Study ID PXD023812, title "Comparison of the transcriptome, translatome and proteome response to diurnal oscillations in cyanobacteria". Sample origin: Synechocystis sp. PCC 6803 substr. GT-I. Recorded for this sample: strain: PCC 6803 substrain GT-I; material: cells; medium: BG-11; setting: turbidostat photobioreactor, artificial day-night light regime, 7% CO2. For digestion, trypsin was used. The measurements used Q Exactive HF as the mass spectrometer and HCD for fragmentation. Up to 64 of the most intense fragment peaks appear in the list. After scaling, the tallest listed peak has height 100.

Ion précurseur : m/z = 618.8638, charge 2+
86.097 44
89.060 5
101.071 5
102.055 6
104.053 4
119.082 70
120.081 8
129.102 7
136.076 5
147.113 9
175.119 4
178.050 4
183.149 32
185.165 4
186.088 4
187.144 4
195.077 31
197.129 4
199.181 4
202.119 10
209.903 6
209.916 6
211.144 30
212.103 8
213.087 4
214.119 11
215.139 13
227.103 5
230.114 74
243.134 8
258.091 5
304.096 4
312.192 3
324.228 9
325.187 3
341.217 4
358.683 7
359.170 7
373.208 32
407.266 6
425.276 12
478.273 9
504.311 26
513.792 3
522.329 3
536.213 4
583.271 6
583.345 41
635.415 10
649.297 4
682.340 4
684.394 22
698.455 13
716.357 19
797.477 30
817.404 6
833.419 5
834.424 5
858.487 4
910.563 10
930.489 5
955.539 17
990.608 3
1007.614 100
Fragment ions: y1 at 147.113, y3 at 373.208, y5 at 583.345, y6 at 684.394, y7 at 797.477, y8 at 910.563, y9 at 1007.614, y9++ at 504.311, b2 at 230.114, y1-H2O at 129.102, b2-H2O at 212.103, b2-NH3 at 213.087, a2 at 202.119, int PL-CO at 183.149, int LT-CO at 187.144, int LT-H2O at 197.129, int PL at 211.144, int LT at 215.139, int PE at 227.103, int LTP at 312.192, int PLL at 324.228, int PLLT at 425.276, int PLLTP at 522.329, int PLLTPL at 635.415, imm L/I at 86.097, imm Q at 101.071, imm E at 102.055
Peptide: TQPLLTPLPEK
ID confidence: 99%
Mods: none | Elemental formula: C57H97N13O17 | Monoisotopic mass: 1235.7125 Da | Matched intensity: 64% | Backbone bonds with an ion: 7 of 10 | Source protein: Bifunctional riboflavin kinase/FMN adenylyltransferase (ribF, P73651) | Protein positions: 36-46 | Species: Synechocystis sp.